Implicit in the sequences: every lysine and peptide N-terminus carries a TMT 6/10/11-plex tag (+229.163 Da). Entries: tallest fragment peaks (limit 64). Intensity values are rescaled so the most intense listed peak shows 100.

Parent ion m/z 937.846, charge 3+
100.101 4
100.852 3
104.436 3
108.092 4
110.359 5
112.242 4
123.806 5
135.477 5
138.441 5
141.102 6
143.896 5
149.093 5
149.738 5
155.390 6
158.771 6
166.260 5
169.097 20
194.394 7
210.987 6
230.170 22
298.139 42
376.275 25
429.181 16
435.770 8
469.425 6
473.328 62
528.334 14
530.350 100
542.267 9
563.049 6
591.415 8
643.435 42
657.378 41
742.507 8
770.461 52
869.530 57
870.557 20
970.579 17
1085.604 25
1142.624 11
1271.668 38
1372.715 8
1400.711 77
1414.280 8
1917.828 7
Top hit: AQVEIVTDGEEPAEMIQVLGPK (99%)
Modified residues: only the fixed ones
Theoretical neutral mass: 2810.5141 Da
Explained intensity: 85%
Neutral mass: 2810.516 Da
Matched peaks:
m/z 376.28: y(1)
m/z 473.33: y(2)
m/z 530.35: y(3)
m/z 643.44: y(4)
m/z 742.51: y(5)
m/z 870.56: y(6)
m/z 528.33: b(3)
m/z 657.38: b(4)
m/z 770.46: b(5)
m/z 869.53: b(6)
m/z 970.58: b(7)
m/z 1085.60: b(8)
m/z 1142.62: b(9)
m/z 1271.67: b(10)
m/z 1400.71: b(11)
m/z 1372.72: a(11)
m/z 141.10: int(PA-CO)
m/z 169.10: int(PA)
m/z 298.14: int(EPA)
m/z 429.18: int(PAEM)
m/z 542.27: int(PAEMI)
m/z 230.17: intact tag

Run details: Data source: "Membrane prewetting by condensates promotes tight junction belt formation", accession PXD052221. The sample was obtained from Canis lupus familiaris. Time-resolved APEX2 proximity proteomics of ZO-1 in MDCK-II cells after a calcium switch, to follow how tight junction composition changes during belt assembly. Samples are compared with the calcium-depleted state (time zero) using TMT10plex labelling. Experimental condition: strain: MDCK-II. Proteolysis was carried out with trypsin. Run on Orbitrap Fusion Lumos.